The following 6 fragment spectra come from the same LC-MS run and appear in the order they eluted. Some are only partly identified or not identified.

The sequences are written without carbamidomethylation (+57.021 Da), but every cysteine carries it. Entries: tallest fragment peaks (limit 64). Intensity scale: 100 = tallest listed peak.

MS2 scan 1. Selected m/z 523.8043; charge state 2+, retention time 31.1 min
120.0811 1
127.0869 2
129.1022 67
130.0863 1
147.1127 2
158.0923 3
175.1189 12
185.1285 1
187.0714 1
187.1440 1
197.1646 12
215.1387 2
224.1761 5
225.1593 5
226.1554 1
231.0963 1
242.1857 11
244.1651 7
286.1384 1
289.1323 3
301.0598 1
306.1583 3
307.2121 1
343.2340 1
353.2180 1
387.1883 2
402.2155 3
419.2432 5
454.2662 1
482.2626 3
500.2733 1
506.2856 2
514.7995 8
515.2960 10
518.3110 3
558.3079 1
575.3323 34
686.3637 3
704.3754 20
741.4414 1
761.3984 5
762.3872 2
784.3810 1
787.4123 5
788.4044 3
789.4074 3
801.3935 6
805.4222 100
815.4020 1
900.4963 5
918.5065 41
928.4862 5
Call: KLTEGVLMR
Estimated confidence: 0.99
Residues the ladder does not order: none
Explained peaks: 158.0923 y(1)-NH3, 175.1189 y(1), 187.0714 int EG, 187.1440 int LT-CO, 215.1387 int LT, 224.1761 b(2)-H2O, 225.1593 b(2)-NH3, 231.0963 int TE, 242.1857 b(2), 286.1384 int EGV, 289.1323 y(2)-NH3, 306.1583 y(2), 343.2340 b(3), 387.1883 int TEGV, 402.2155 y(3)-NH3, 419.2432 y(3), 454.2662 b(4)-H2O, 514.7995 precursor-H2O^2, 515.2960 precursor-NH3^2, 518.3110 y(4), 558.3079 y(5)-NH3, 575.3323 y(5), 686.3637 y(6)-H2O, 704.3754 y(6), 787.4123 y(7)-H2O, 805.4222 y(7), 900.4963 y(8)-H2O, 918.5065 y(8)

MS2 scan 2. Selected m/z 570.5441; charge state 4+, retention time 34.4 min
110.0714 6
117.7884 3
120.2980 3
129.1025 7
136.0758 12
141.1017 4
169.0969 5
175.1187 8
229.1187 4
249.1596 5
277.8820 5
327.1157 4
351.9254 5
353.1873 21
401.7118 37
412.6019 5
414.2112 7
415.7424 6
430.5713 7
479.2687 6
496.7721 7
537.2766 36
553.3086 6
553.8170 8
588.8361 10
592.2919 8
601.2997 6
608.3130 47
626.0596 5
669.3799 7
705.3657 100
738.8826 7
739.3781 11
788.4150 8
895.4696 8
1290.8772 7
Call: YLHVRPQ(+0.98)PLAGEDPPAYQAR
Estimated confidence: 0.99
Residues the ladder does not order: Y1-H3, V4-R5, P6-Q7, G11-D13, Y17-A19
Explained peaks: 110.0714 imm(H), 136.0758 imm(Y), 141.1017 int PA-CO, 169.0969 int PA, 175.1187 y(1), 249.1596 a(2), 353.1873 y(6)^2, 401.7118 y(7)^2, 414.2112 b(3), 496.7721 b(8)^2, 537.2766 y(4), 553.3086 b(9)^2, 588.8361 b(10)^2, 608.3130 y(5), 669.3799 b(5), 705.3657 y(6), 739.3781 b(13)^2, 895.4696 b(7)

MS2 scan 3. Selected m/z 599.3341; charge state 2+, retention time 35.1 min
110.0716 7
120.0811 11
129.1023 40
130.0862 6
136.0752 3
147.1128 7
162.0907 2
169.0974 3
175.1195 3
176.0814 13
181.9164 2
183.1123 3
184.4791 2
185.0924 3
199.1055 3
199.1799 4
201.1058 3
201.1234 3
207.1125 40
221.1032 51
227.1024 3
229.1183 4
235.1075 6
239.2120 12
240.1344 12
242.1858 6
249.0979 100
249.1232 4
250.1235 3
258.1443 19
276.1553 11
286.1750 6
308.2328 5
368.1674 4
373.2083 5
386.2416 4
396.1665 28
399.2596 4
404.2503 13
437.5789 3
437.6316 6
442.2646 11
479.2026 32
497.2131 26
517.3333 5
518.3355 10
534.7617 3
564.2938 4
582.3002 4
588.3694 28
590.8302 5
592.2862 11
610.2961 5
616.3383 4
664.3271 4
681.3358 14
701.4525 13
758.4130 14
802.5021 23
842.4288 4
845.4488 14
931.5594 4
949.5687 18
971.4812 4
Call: (-17.03)-QHFTIALKEK
Estimated confidence: 0.99
Residues the ladder does not order: Q1-H2
Explained peaks: 110.0716 imm(H), 120.0811 imm(F), 129.1023 y(1)-H2O, 130.0862 y(1)-NH3, 147.1128 y(1), 221.1032 a(2), 242.1858 int LK, 249.0979 b(2), 249.1232 int FT, 258.1443 y(2)-H2O, 276.1553 y(2), 286.1750 y(5)-NH3^2, 368.1674 a(3), 386.2416 y(3)-H2O, 396.1665 b(3), 399.2596 int TIAL, 404.2503 y(3), 442.2646 int ALKE, 479.2026 b(4)-H2O, 497.2131 b(4), 517.3333 y(4), 582.3002 a(5), 588.3694 y(5), 592.2862 b(5)-H2O, 610.2961 b(5), 681.3358 b(6), 701.4525 y(6), 802.5021 y(7), 931.5594 y(8)-H2O, 949.5687 y(8)

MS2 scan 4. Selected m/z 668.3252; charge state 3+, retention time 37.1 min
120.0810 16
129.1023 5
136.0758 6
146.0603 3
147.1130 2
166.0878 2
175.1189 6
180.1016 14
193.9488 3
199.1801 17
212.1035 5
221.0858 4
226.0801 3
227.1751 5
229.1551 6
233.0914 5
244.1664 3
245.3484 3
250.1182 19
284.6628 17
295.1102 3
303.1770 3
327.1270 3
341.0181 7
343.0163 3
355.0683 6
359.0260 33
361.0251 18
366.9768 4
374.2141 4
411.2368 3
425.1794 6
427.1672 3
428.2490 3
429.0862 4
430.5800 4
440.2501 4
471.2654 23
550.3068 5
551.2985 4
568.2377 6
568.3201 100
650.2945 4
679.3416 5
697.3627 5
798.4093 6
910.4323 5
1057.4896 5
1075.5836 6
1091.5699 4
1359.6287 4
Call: LLQDNNVM(+15.99)FNTEPPAGAR
Estimated confidence: 0.90
Residues the ladder does not order: Q3-N10, G16-A17
Explained peaks: 120.0810 imm(F), 175.1189 y(1), 199.1801 a(2), 227.1751 b(2), 284.6628 y(6)^2, 295.1102 int M(+15.99)F, 303.1770 y(3), 374.2141 y(4), 471.2654 y(5), 551.2985 y(6)-NH3, 568.3201 y(6), 697.3627 y(7), 798.4093 y(8)

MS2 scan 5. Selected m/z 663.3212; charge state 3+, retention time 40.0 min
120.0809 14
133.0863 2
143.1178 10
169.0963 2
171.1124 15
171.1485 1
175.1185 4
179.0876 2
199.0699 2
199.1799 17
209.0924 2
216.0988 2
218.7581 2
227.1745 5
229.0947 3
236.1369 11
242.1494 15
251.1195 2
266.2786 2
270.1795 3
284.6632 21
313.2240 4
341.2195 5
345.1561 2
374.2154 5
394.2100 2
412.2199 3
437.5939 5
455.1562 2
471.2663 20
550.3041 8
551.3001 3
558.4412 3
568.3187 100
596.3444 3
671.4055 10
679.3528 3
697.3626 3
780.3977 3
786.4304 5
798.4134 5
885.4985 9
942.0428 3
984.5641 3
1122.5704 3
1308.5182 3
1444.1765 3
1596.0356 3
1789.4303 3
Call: LLQDNN(+0.98)VMFNTEPPAGAR
Estimated confidence: 0.35
Alternative assignments: LLQDN(+0.98)NVMFNTEPPAGAR, 0.30; LLQDNNVMFN(+0.98)TEPPAGAR, 0.15; LLQ(+0.98)DNNVMFNTEPPAGAR, 0.10
The fragments leave the site open.
Explained peaks (first sequence): 120.0809 imm(F), 169.0963 int PA, 175.1185 y(1), 199.1799 a(2), 216.0988 int NT, 227.1745 b(2), 236.1369 y(5)^2, 242.1494 int LQ, 284.6632 y(6)^2, 374.2154 y(4), 394.2100 int PPAGA, 471.2663 y(5), 568.3187 y(6), 679.3528 y(7)-H2O, 697.3626 y(7)

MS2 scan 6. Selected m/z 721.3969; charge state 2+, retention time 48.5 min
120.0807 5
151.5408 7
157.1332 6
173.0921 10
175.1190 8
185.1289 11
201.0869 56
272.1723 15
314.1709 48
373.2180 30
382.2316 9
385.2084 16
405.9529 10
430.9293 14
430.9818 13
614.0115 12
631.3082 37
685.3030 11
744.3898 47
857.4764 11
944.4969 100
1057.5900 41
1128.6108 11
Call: AELALSLLQ(+0.98)ETPR
Estimated confidence: 0.99
Residues the ladder does not order: A1-E2, Q9-E10
Explained peaks: 157.1332 int LA-CO, 173.0921 a(2), 175.1190 y(1), 185.1289 int LA, 201.0869 b(2), 272.1723 y(2), 314.1709 b(3), 373.2180 y(3), 385.2084 b(4), 631.3082 y(5), 744.3898 y(6), 857.4764 y(7), 944.4969 y(8), 1057.5900 y(9)

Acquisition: Source species: Homo sapiens. Proteins were cut into peptides with trypsin. Fragmented using HCD.